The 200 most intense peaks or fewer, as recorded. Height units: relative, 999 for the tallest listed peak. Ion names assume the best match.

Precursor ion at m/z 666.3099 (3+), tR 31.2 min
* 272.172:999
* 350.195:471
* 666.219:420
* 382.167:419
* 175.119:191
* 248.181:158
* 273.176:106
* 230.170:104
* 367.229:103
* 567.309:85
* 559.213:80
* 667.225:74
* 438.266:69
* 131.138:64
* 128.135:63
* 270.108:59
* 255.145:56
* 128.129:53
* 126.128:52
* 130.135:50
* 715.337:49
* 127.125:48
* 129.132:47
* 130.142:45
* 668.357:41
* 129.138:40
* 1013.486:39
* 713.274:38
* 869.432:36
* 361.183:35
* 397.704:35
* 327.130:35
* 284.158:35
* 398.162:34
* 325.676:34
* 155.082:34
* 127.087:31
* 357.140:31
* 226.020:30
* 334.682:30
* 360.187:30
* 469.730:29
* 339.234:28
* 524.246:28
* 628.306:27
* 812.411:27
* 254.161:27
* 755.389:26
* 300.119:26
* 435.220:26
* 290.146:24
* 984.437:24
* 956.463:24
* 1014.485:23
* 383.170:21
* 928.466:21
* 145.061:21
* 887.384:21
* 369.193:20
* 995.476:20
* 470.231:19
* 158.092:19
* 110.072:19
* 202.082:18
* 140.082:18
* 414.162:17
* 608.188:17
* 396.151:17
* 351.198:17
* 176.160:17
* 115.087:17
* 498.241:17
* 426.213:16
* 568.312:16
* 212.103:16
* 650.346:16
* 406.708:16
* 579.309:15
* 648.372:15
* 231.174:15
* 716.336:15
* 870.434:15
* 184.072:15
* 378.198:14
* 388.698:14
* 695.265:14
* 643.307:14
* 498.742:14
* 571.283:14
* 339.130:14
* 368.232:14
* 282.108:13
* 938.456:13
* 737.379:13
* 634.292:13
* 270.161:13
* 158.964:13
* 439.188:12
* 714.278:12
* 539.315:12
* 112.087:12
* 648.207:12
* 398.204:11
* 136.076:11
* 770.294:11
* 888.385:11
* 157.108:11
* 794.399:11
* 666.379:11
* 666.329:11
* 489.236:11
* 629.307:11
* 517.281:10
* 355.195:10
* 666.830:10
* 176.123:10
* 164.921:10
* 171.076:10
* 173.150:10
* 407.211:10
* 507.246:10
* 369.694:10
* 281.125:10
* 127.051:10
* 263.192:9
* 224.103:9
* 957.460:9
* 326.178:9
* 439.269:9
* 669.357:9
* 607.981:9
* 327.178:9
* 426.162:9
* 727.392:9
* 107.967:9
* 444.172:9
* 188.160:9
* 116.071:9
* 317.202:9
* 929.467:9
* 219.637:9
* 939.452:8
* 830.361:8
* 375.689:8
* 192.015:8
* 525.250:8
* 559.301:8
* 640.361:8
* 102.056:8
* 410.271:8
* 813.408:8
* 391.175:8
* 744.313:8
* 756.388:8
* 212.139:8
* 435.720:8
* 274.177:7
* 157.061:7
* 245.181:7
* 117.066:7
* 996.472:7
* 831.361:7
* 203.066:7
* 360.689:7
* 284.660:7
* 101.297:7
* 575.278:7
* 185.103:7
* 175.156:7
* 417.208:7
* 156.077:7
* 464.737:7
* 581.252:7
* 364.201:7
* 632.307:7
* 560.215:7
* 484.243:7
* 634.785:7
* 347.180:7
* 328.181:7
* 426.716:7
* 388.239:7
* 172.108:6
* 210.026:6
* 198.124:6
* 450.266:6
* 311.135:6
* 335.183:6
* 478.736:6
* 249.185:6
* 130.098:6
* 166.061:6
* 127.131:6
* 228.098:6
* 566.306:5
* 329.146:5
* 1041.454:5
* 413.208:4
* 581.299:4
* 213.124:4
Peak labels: 102.06 imm E, 110.07 imm H, 112.09 imm R-NH3, 117.07 internal-SG-CO, 126.13 reporter ion, 127.05 internal-SG-H2O, 127.09 internal-GP-CO, 127.13 reporter ion, 127.13 reporter ion, 128.13 reporter ion, 128.14 reporter ion, 129.13 reporter ion, 129.14 reporter ion, 130.14 reporter ion, 130.14 reporter ion, 131.14 reporter ion, 145.06 internal-SG, 155.08 internal-GP, 157.11 y1-H2O, 158.09 y1-NH3, 175.12 y1, 176.12 y1 isotope, 184.07 internal-SGG-H2O, 202.08 internal-SGG, 203.07 internal-DS, 212.10 internal-GPG, 219.64 b2++, 230.17 intact tag, 231.17 intact tag isotope, 254.16 y2-H2O, 255.15 y2-NH3, 270.11 internal-PGD, 272.17 y2, 273.18 y2 isotope, 274.18 y2 2nd isotope, 282.11 internal-PSD-H2O, 284.16 b3++, 284.66 b3++ isotope, 300.12 internal-PSD, 325.68 b4-H2O++, 326.18 b4-H2O++ isotope, 327.13 internal-GPGD, 329.15 internal-SGPS, 334.68 b4++, 335.18 b4++ isotope, 339.23 a1, 357.14 internal-PGDS, 367.23 b1, 368.23 b1 isotope, 378.20 b5++, 397.70 b6-H2O++, 398.20 b6-H2O++ isotope, 406.71 b6++, 407.21 b6++ isotope, 410.27 a2, 414.16 internal-PGDSG, 426.21 b7-H2O++, 426.72 b7-H2O++ isotope, 435.22 b7++, 435.72 b7++ isotope, 438.27 b2, 439.27 b2 isotope, 469.73 b8-H2O++, 470.23 b8-H2O++ isotope, 478.74 b8++, 498.24 b9-H2O++, 498.74 b9-H2O++ isotope, 507.25 b9++, 539.32 a3, 567.31 b3, 568.31 b3 isotope, 571.28 y5, 575.28 b11-H2O++, 628.31 y6, 629.31 y6 isotope, 640.36 a4, 650.35 b4-H2O, 668.36 b4, 669.36 b4 isotope, 715.34 y7, 716.34 y7 isotope, 727.39 a5, 737.38 b5-H2O, 755.39 b5, 756.39 b5 isotope, 794.40 b6-H2O, 812.41 b6, 813.41 b6 isotope, 830.36 y8, 831.36 y8 isotope, 869.43 b7, 870.43 b7 isotope, 887.38 y9, 888.39 y9 isotope, 928.47 a8, 929.47 a8 isotope, 938.46 b8-H2O, 939.45 b8-H2O isotope, 956.46 b8, 957.46 b8 isotope, 984.44 y10, 995.48 b9-H2O, 996.47 b9-H2O isotope, 1013.49 b9, 1014.49 b9 isotope, 1041.45 y11
Best candidate: [TMT6plex]-HAETSGGSGPGDSGPSDPR
Reliability: almost certain
Theoretical neutral mass: 1995.9085 Da; Error: -0.3 ppm; Explained intensity: 59%; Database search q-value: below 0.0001; Observed mass: 1995.908 Da; Order not shown by the fragments: P15-D17

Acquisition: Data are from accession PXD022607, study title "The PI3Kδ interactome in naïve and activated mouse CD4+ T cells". The sample under study is from Mus musculus. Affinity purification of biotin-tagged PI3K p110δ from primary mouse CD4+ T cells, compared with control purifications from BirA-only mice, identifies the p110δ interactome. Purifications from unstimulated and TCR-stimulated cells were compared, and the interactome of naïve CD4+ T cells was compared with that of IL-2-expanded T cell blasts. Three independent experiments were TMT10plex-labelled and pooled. The sample: material: CD4+ T cell blasts; extract: streptavidin affinity purification; mixed: p110δ-AviTag vs control pull-down, unstimulated vs TCR-stimulated. For digestion, trypsin was used. Setup: Q Exactive Plus, HCD.